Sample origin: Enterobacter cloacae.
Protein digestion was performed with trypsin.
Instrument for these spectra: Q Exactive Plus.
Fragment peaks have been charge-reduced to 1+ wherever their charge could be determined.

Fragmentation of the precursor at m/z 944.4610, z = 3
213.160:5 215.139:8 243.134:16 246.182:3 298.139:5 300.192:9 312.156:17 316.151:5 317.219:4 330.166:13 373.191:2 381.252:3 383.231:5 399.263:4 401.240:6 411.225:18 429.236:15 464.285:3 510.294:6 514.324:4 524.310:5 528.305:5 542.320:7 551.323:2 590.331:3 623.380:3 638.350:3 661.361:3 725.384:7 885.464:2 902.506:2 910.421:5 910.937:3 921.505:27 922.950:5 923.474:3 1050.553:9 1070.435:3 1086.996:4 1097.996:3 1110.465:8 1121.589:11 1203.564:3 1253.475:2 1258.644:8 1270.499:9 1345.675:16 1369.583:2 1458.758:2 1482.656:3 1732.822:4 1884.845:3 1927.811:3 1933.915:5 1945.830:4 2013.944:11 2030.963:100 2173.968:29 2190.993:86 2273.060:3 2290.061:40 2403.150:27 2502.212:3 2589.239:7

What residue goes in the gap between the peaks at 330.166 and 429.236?
Gap 99.070: valine (V), residue mass 99.068.

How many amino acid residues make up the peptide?
It contains 26 residues.

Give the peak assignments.
213.160 is int. VL, 215.139 is a2, 243.134 is b2, 246.182 is y2, 298.139 is int. AEP, 300.192 is y3-NH3, 312.156 is b3-H2O, 316.151 is int. ESV, 317.219 is y3, 330.166 is b3, 373.191 is int. LVC(+57.02), 399.263 is int. SVLV, 401.240 is a4, 411.225 is b4-H2O, 429.236 is b4, 464.285 is y4, 514.324 is a5, 524.310 is b5-H2O, 542.320 is b5, 551.323 is y5, 623.380 is b6-H2O, 638.350 is y6, 725.384 is y7, 921.505 is y9, 1050.553 is y10, 1086.996 is y20-H2O++, 1121.589 is y11, 1258.644 is y12, 1345.675 is y13, 1458.758 is y14, 1732.822 is y16, 1933.915 is y18, 2013.944 is y19-NH3, 2030.963 is y19, 2173.968 is y20-NH3, 2190.993 is y20, 2290.061 is y21, 2403.150 is y22, 2502.212 is y23, 2589.239 is y24

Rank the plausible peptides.
IESVLVC(+57.02)PNSNC(+57.02)ISHAEPVSSSFAVK (firm, 99%)

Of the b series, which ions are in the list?
b2, b3, b4 and b5.

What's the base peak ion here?
The m/z 2030.963 peak is y19, meaning the last 19 residues (PNSNCISHAEPVSSSFAVK), charge 1+.

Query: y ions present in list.
y2, y3, y4, y5, y6, y7, y9, y10, y11, y12, y13, y14, y16, y18, y19, y20, y21, y22, y23 and y24.

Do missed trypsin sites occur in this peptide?
No missed cleavages.